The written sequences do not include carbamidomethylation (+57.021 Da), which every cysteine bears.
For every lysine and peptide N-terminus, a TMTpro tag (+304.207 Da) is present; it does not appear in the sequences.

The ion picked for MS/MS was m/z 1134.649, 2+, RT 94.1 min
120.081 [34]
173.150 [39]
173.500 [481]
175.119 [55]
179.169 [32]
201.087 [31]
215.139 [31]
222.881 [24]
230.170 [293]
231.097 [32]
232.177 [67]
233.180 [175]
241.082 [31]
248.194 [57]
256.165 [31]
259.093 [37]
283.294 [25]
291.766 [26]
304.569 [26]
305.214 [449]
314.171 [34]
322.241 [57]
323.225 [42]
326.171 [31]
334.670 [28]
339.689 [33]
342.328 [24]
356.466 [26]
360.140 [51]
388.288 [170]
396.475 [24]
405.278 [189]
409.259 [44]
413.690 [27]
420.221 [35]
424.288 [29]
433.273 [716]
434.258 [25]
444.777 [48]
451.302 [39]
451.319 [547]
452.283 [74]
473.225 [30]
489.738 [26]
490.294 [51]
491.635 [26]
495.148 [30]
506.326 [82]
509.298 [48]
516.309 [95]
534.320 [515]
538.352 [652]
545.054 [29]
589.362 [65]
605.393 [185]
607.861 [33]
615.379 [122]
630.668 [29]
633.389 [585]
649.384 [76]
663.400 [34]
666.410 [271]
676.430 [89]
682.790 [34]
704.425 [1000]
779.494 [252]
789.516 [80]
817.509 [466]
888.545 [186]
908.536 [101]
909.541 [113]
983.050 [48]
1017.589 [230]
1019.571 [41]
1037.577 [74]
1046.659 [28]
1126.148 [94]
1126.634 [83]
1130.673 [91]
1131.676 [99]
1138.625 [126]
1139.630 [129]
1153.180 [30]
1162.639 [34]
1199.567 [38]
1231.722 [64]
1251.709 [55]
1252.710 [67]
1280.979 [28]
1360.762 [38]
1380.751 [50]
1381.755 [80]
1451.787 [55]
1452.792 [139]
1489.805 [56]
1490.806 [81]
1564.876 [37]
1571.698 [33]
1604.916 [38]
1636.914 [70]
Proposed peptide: QTVAIAELTEELQSK (high, 99%)
Modified residues: only the fixed ones
Molecular formula: C87[13C]14H172N20[15N]4O33
Calculated mass: 2267.2870 Da
Matched intensity: 73%
Bonds covered: 14 of 14
From protein: cGMP-dependent protein kinase 2 (Prkg2, Q64595)
Taxon: Rattus norvegicus
Peak labels: internal AE (201.087) | internal LT (215.139) | internal TE (231.097) | internal EE-H2O (241.082) | internal AIA (256.165) | internal EE (259.093) | intact tag (305.214) | internal IAE (314.171) | internal TEE (360.140) | a1+ (405.278) | b1+ (433.273) | y1+ (451.319) | internal ELTE (473.225) | a2+ (506.326) | b2-H2O+ (516.309) | b2+ (534.320) | y2+ (538.352) | a3+ (605.393) | b3-H2O+ (615.379) | b3+ (633.389) | y3-NH3+ (649.384) | y3+ (666.410) | a4+ (676.430) | b4+ (704.425) | y4+ (779.494) | a5+ (789.516) | b5+ (817.509) | b6+ (888.545) | y5+ (908.536) | y5+ M+1 (909.541) | b7+ (1017.589) | y6-H2O+ (1019.571) | y6+ (1037.577) | b8+ (1130.673) | b8+ M+1 (1131.676) | y7+ (1138.625) | y7+ M+1 (1139.630) | b9+ (1231.722) | y8+ (1251.709) | y8+ M+1 (1252.710) | b10+ (1360.762) | y9+ (1380.751) | y9+ M+1 (1381.755) | y10+ (1451.787) | b11+ (1489.805) | b11+ M+1 (1490.806) | y11+ (1564.876)

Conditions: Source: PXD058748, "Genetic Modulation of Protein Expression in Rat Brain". The material is from Rattus norvegicus. Conditions of this sample: material: whole brain. The protease used was trypsin. Fragmentation by HCD; spectra measured on Orbitrap Fusion.